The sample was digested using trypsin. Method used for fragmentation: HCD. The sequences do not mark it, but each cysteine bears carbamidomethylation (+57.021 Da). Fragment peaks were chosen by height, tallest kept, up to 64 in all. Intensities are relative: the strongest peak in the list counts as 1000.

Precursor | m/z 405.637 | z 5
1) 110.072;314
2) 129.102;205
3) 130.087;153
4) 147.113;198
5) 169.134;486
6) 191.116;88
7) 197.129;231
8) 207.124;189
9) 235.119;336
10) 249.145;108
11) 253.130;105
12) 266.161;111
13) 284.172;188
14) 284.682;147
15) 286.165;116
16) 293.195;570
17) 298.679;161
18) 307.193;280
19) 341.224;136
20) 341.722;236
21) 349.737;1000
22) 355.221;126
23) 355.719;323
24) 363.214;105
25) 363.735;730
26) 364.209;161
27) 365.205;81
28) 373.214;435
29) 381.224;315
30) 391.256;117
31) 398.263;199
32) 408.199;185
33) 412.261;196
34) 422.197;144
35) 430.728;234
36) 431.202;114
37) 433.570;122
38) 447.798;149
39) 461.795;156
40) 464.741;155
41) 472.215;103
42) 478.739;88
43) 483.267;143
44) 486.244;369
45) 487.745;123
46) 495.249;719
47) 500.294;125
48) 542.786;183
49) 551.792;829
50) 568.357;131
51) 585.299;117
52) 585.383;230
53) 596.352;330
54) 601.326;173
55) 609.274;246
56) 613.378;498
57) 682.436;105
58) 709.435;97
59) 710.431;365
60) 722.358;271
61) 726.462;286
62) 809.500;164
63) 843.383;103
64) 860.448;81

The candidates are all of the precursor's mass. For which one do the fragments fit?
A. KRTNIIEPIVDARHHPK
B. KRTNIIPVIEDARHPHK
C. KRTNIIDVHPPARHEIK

Choice B (KRTNIIPVIEDARHPHK). Matches among the b and y ions: 13 for A, 19 for B and 8 for C.

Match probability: 99%
Peak assignments: y9^2+ 551.79, b6^2+ 363.74, y8^2+ 495.25, b5 613.38, internal PV-CO 169.13, y6^2+ 373.21, y8-H2O^2+ 486.24, internal HP 235.12, b5-NH3 596.35, y3 381.22, immonium H 110.07, b6 726.46, b5^2+ 307.19, y7^2+ 430.73, internal PV 197.13, a5 585.38, y1-H2O 129.10, y1 147.11, b7^2+ 412.26, internal HP-CO 207.12, y2 284.17, y9-H2O^2+ 542.79, y10^2+ 601.33, b5-NH3^2+ 298.68, b8^2+ 461.80, y1-NH3 130.09, b4-NH3 483.27, b6-NH3^2+ 355.22, b4 500.29, y11^3+ 433.57, y2-H2O 266.16, y6^3+ 249.15, y3-H2O 363.21, internal EDAR 472.22, b6-NH3 709.44, y3^2+ 191.12, internal ARH 365.21, y7 860.45